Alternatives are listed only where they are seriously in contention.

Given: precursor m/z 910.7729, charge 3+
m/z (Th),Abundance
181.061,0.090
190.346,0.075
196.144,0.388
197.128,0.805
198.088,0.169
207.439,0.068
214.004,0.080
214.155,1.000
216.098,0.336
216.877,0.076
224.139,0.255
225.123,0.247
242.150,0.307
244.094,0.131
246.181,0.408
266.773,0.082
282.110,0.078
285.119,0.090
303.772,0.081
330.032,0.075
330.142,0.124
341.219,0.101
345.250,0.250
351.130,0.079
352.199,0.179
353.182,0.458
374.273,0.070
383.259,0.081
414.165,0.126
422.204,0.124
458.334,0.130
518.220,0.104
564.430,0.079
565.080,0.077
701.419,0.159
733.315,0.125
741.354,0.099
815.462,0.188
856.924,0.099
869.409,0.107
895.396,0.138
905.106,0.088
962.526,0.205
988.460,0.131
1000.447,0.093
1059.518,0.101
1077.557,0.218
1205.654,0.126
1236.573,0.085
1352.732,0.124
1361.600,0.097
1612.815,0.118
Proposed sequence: QIQSTNSQMTSGDFKDFNENIVVK
Assignment confidence: probable, 90%
Chemical formula: C116H184N32O42S
Theoretical neutral mass: 2729.2967 Da
Matched intensity: 61%
Bonds covered: 11 of 23
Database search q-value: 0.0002
Protein's organism: Chlorobaculum tepidum
Order taken from the database: Q1-I2, Q3-M9, T10-D13, E19-N20, V23-K24
Peak annotations: QS-H2O internal 198.088 | a2 214.155 | QS internal 216.098 | b2-H2O 224.139 | b2-NH3 225.123 | b2 242.150 | NE internal 244.094 | y2 246.181 | NSQ internal 330.142 | y3 345.250 | b3-H2O 352.199 | b3-NH3 353.182 | y4 458.334 | y6 701.419 | b7-H2O 741.354 | y7 815.462 | y15^2+ 856.924 | b8-H2O 869.409 | parent-NH3^3+ 905.106 | y8 962.526 | b9-H2O 1000.447 | y9 1077.557 | y10 1205.654 | y22-NH3^2+ 1236.573 | y11 1352.732

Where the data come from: This sample is of Chlorobaculum tepidum TLS origin. Conditions of this sample: material: extracellular sulfur globules; time: 40 hours post incubation. Digestion of the proteins employed trypsin. The spectra were recorded with HCD fragmentation.